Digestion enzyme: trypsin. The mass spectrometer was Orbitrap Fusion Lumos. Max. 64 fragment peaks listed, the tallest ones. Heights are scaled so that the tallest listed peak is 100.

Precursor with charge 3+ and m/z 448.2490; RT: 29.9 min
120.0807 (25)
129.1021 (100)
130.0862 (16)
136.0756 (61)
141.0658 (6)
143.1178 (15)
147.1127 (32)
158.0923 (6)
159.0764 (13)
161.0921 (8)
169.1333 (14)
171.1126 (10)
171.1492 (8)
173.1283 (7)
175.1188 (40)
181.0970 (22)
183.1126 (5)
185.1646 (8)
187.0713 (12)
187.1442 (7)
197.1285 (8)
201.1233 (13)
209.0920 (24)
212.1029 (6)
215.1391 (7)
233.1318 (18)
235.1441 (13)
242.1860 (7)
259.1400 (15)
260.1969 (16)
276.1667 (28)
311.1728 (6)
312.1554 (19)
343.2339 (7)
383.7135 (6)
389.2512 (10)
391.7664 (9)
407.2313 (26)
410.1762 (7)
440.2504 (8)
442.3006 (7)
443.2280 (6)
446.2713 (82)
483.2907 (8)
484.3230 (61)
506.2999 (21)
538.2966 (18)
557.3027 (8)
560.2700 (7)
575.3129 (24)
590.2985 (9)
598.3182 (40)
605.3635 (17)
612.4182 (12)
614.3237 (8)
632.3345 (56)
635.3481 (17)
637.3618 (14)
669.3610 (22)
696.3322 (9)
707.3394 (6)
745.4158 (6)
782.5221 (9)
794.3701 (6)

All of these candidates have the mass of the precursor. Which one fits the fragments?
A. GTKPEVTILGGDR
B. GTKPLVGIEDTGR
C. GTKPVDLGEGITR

Which one? C, GTKPVDLGEGITR. Count of matched b and y ions: 3 for A, 2 for B and 10 for C.

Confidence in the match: high
Marked peaks: 141.0658 -> b2-H2O, 158.0923 -> y1-NH3, 159.0764 -> b2, 175.1188 -> y1, 259.1400 -> y2-NH3, 276.1667 -> y2, 312.1554 -> int. PVD, 389.2512 -> y3, 440.2504 -> int. KPVD, 446.2713 -> y4, 483.2907 -> b5, 557.3027 -> y5-H2O, 575.3129 -> y5, 598.3182 -> b6, 614.3237 -> y6-H2O, 632.3345 -> y6, 745.4158 -> y7